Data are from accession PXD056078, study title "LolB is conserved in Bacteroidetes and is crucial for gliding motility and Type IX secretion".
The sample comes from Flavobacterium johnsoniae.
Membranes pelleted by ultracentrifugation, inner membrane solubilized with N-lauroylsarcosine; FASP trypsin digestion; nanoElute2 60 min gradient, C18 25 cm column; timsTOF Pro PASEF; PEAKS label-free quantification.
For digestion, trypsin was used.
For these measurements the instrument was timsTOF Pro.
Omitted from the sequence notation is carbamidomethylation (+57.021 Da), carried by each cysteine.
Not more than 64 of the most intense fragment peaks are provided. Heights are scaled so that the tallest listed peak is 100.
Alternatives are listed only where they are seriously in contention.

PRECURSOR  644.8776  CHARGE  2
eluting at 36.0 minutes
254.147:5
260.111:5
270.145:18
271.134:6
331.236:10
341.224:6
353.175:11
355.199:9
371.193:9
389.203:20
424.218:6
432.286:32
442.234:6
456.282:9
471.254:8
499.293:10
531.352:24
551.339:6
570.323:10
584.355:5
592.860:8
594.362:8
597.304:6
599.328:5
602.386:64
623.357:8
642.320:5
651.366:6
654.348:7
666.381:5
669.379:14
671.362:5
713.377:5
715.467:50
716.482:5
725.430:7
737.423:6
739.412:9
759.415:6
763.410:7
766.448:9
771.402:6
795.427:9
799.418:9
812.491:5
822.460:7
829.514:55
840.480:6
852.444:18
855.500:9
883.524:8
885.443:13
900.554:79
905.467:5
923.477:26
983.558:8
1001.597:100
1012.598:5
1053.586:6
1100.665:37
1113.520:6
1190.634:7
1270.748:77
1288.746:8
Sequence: STVTANLAVTLAK
How sure: toss-up, 50%
Other possibilities: STVTANIAVTLAK [toss-up, 50%]
Peak assignments, taking the likeliest candidate: y3 (331.236) | y4 (432.286) | y5 (531.352) | y6 (602.386) | y7 (715.467) | y8 (829.514) | y9 (900.554) | y10 (1001.597) | y11 (1100.665) | b4 (389.203) | y8-NH3 (812.491) | y9-NH3 (883.524) | b3-H2O (270.145) | b4-H2O (371.193) | b5-H2O (442.234) | b11-H2O (1053.586) | p (1288.746)